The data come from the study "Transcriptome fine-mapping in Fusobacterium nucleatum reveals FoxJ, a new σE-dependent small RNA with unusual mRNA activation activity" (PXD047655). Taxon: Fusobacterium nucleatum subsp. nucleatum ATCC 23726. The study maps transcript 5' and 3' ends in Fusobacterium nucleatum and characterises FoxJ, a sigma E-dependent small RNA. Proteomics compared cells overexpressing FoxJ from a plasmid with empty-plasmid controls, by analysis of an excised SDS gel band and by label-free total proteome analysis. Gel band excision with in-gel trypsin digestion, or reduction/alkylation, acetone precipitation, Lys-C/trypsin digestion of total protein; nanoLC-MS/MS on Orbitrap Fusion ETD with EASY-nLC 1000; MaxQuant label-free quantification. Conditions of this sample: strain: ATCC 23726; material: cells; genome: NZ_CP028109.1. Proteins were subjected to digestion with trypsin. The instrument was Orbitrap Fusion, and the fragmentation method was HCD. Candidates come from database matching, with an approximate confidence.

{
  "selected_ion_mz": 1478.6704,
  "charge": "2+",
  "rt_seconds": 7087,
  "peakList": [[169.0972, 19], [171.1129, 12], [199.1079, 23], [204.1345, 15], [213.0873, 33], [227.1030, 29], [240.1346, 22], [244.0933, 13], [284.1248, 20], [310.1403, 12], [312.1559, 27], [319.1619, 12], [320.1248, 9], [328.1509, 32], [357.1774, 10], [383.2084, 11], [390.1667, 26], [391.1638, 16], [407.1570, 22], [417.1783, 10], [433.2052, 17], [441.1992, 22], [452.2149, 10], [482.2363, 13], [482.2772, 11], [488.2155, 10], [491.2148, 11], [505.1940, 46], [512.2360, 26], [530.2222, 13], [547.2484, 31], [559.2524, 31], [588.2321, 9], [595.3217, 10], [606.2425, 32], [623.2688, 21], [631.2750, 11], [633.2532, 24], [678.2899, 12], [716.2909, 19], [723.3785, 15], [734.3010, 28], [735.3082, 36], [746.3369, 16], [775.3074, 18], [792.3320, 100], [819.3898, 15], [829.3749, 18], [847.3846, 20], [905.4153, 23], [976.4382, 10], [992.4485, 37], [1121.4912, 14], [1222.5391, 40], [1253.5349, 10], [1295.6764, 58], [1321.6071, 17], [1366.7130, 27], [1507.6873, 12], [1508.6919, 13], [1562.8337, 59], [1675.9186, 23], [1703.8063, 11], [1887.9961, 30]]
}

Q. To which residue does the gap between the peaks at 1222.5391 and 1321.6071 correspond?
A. The residue matching the gap of 99.0680 is valine (V), residue mass 99.0684.

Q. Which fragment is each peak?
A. 171.1129 is a2; 199.1079 is b2; 204.1345 is y2; 213.0873 is int. DP; 227.1030 is int. PE; 244.0933 is int. DQ; 310.1403 is b3-H2O; 312.1559 is int. DPV; 319.1619 is y3; 328.1509 is b3; 357.1774 is int. DQL; 383.2084 is int. PVW; 390.1667 is int. PEY; 407.1570 is int. YDQ; 433.2052 is y4; 482.2772 is int. PVWV; 491.2148 is b4; 505.1940 is int. PEYD; 530.2222 is y5-NH3; 547.2484 is y5; 588.2321 is b5-H2O; 606.2425 is b5; 633.2532 is int. PEYDQ; 678.2899 is y6; 716.2909 is b6-H2O; 734.3010 is b6; 735.3082 is y7; 746.3369 is int. PEYDQL; 775.3074 is y8-NH3; 792.3320 is y8; 819.3898 is a7; 829.3749 is b7-H2O; 847.3846 is b7; 905.4153 is y9; 976.4382 is b8-H2O; 992.4485 is y10; 1121.4912 is y11; 1222.5391 is y12; 1253.5349 is b11; 1321.6071 is y13; 1507.6873 is y14; 1508.6919 is y14 13C; 1703.8063 is y16

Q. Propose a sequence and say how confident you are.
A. TPEYDQLFSGDPVWVTESIGGMNNDGK
How sure: 99%
Not ruled out: none in contention
Probable co-eluting peptide: GFDPAAPDVEAPDLPVAPTFNIQLGSYR, 2+, precursor 1479.24. Ions: 320.1248 is b3; 417.1783 is b4; 482.2363 is y4; 488.2155 is b5; 559.2524 is b6; 595.3217 is y5; 723.3785 is y6; 1295.6764 is y11; 1366.7130 is y12; 1562.8337 is y14; 1675.9186 is y15; 1887.9961 is y17